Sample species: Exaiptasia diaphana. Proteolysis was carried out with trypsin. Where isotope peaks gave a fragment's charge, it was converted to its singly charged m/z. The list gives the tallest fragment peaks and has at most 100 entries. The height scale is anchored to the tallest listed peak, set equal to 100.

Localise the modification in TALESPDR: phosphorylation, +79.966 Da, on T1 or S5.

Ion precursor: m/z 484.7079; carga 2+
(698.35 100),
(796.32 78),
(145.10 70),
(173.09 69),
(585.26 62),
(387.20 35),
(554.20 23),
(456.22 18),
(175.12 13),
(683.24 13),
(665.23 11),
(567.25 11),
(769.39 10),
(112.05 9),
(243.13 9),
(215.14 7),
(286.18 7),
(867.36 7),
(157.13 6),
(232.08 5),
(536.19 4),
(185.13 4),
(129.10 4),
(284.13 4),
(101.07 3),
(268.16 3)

A modification at S5 accounts for b2+ at 173.09, y4+ at 554.20 and y6+ at 796.32, whereas one at T1 does not. TALES[Phospho]PDR, with S5 as the site.

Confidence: 99%
Annotated peaks: 175.12: y1+, 387.20: y3+, 554.20: y4+, 683.24: y5+, 796.32: y6+, 867.36: y7+, 173.09: b2+, 286.18: b3+, 456.22: y4-H3PO4+, 536.19: y4-H2O+, 585.26: y5-H3PO4+, 665.23: y5-H2O+, 698.35: y6-H3PO4+, 769.39: y7-H3PO4+, 268.16: b3-H2O+, 145.10: a2+, 157.13: AL-CO internal, 185.13: AL internal, 215.14: LE-CO internal, 243.13: LE internal